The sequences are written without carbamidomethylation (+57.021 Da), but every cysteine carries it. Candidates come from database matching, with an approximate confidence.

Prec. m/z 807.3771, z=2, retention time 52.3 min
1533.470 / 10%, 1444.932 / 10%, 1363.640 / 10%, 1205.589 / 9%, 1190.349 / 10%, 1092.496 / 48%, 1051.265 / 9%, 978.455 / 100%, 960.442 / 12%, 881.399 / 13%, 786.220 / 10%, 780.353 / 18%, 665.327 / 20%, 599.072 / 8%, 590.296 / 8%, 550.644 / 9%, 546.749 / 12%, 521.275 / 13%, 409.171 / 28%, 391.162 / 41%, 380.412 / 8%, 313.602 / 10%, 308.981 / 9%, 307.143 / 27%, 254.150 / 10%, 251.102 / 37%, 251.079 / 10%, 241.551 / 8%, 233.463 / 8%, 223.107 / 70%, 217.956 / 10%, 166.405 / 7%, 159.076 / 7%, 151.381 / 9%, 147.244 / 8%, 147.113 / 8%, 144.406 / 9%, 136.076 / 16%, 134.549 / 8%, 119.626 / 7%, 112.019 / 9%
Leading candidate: SYGTINPTDGSTICK, secure, 99%
Modifications: only the fixed ones
Formula: C67H108N18O26S
Calculated mass: 1612.7403 Da
Cleavages seen: 10 of 14
From protein: 10-formyltetrahydrofolate dehydrogenase (ALDH1L2, A0A671WGF7)
Protein's organism: Sparus aurata
Observed mass: 1612.740 Da
Annotation: [(136.076, "immonium Y"), (147.113, "y1"), (159.076, "internal GT"), (223.107, "a2"), (251.102, "b2"), (307.143, "y2"), (391.162, "b4-H2O"), (409.171, "b4"), (521.275, "y4"), (546.749, "y10++"), (590.296, "y5-H2O"), (665.327, "y6"), (780.353, "y7"), (881.399, "y8"), (960.442, "y9-H2O"), (978.455, "y9"), (1092.496, "y10"), (1205.589, "y11"), (1363.640, "y13")]

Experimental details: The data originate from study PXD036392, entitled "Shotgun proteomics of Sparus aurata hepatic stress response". The sample was taken from Sparus aurata. Conditions of this sample: material: liver; trial: net handling; time: 45 days. The protease here was trypsin. Instrument for these spectra: Q Exactive.